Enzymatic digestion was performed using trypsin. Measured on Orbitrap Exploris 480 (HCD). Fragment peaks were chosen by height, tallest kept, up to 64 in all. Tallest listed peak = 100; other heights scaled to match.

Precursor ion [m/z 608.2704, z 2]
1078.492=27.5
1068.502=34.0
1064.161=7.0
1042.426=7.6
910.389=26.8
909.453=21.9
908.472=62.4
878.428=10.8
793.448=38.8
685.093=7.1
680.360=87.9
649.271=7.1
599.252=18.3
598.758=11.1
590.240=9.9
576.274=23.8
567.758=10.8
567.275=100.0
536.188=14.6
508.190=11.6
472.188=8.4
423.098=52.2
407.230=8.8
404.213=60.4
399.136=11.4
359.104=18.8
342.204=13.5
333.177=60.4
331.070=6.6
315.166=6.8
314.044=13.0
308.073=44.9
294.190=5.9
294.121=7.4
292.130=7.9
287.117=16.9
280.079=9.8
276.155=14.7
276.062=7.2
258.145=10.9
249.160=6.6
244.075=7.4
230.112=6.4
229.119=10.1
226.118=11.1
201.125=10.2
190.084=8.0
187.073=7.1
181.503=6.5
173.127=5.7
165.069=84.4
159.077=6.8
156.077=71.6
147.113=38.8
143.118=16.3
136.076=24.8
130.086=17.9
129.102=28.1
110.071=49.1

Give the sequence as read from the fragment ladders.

From precursor m/z 608.2704 and charge 2+, the neutral mass comes to 1214.526 Da.

The y series is read from the C-terminus and starts from water plus a proton (19.018):
y1 147.113: +128.095 = K
y2 276.155: +129.042 = E
y3 333.177: +57.022 = G
y4 404.213: +71.036 = A
y5 567.275: +163.062 = Y
y6 680.360: +113.085 = L/I
y7 793.448: +113.088 = L/I
y8 908.472: +115.024 = D
y9 1068.502: +160.030 = C(+57.02)
Subtracting the last y ion from MH+: 147.03 = M(+15.99)

b-ion series, N-terminus onward, starting at 1.007 (a proton):
b2 308.073: +307.066 = a gap that could be C(+57.02) + M(+15.99)
b3 423.098: +115.025 = D
b4 536.188: +113.090 = L/I
b5 649.271: +113.083 = L/I

Matched to M(ox)C(cam)DIIYAGEK, 1214.531 Da calc. The mass differences alone cannot distinguish L from I.

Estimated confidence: 0.99
Fragment matches: 567.275 -> y5, 680.360 -> y6, 908.472 -> y8, 333.177 -> y3, 404.213 -> y4, 423.098 -> b3, 308.073 -> b2, 793.448 -> y7, 147.113 -> y1, 1068.502 -> y9, 129.102 -> y1-H2O, 136.076 -> Y immonium, 576.274 -> precursor-CH4SO(2+), 359.104 -> b3-CH4SO, 130.086 -> y1-NH3, 276.155 -> y2, 536.188 -> b4, 342.204 -> int(DII), 508.190 -> a4, 258.145 -> y2-H2O, 201.125 -> int(DI-CO), 229.119 -> int(DI), 280.079 -> a2, 472.188 -> b4-CH4SO, 292.130 -> int(YAG), 244.075 -> b2-CH4SO, 276.062 -> int(C(cam)D), 649.271 -> b5, 187.073 -> int(GE), 315.166 -> y3-H2O, 159.077 -> int(GE-CO)